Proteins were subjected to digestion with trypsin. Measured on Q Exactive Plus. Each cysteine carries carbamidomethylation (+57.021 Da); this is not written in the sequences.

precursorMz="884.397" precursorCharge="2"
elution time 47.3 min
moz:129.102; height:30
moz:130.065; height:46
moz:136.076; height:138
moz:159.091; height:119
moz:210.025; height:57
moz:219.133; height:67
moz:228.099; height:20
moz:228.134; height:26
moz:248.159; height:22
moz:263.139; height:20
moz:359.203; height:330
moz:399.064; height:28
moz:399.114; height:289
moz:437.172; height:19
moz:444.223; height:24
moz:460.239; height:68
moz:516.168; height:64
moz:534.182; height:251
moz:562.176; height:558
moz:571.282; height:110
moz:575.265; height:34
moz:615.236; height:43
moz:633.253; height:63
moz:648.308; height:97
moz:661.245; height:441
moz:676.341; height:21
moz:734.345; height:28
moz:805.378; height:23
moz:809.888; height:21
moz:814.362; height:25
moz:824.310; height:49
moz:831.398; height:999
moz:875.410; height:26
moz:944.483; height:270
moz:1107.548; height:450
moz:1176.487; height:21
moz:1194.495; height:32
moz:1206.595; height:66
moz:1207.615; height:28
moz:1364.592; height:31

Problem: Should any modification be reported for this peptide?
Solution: Yes, this peptide has cyclisation to pyroglutamate on the N-terminus.

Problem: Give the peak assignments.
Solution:
359.203 → y3
571.282 → y5
734.345 → y6
831.398 → y7
944.483 → y8
1107.548 → y9
399.114 → b4
562.176 → b5
661.245 → b6
824.310 → b7
676.341 → y11-H2O^2+
534.182 → a5
633.253 → a6
263.139 → YV internal
136.076 → imm(Y)

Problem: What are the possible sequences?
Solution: (pyro)-QGDDYVYLPYPDPSR [very strong]

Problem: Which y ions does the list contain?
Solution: y3, y5, y6, y7, y8 and y9.

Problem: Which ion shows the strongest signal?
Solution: m/z: 831.398 | Ion: y7 | Description: the last 7 residues (PYPDPSR), charge 1+

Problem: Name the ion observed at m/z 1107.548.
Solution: The signal at m/z 1107.548 is annotated y9: the last 9 residues (YLPYPDPSR), charge 1+.